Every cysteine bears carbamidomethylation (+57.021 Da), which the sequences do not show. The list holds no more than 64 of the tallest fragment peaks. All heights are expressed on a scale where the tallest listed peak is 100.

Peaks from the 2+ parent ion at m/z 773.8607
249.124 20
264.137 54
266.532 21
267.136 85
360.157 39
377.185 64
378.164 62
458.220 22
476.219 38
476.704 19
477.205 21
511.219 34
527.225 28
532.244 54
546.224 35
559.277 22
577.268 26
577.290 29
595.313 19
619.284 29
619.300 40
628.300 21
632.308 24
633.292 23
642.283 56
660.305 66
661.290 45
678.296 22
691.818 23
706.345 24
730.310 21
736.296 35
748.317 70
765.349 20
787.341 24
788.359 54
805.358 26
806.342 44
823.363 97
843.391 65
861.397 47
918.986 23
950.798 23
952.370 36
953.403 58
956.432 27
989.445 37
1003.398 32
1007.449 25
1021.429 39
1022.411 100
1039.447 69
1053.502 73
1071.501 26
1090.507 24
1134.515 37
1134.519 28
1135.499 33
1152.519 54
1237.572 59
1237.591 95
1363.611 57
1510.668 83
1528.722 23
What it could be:
- QYPSPSYESIQTF 0.99
PTMs: none | Elemental formula: C71H99N15O24 | Monoisotopic mass: 1545.6987 Da | Error: +5.2 ppm | Cleavages seen: 7 of 12
Fragment ions: 249.124 -> y_2-H2O | 264.137 -> a_2 | 267.136 -> y_2 | 377.185 -> y_3-H2O | 378.164 -> y_3-NH3 | 476.219 -> b_4 | 477.205 -> int(PSYE) | 532.244 -> int(PSPSY) | 595.313 -> y_5 | 632.308 -> a_6 | 642.283 -> b_6-H2O | 660.305 -> b_6 | 661.290 -> int(PSPSYE) | 706.345 -> y_6-H2O | 765.349 -> precursor-NH3 2+ | 805.358 -> b_7-H2O | 806.342 -> b_7-NH3 | 823.363 -> b_7 | 956.432 -> y_8-H2O | 1021.429 -> b_9-H2O | 1022.411 -> b_9-NH3 | 1039.447 -> b_9 | 1053.502 -> y_9-H2O | 1071.501 -> y_9 | 1134.515 -> b_10-H2O | 1135.499 -> b_10-NH3 | 1152.519 -> b_10 | 1237.572 -> y_11-H2O | 1363.611 -> b_12-H2O

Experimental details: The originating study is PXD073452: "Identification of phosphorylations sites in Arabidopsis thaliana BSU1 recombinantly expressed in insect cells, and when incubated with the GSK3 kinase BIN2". The sample originates from Arabidopsis thaliana. Enzyme: chymotrypsin.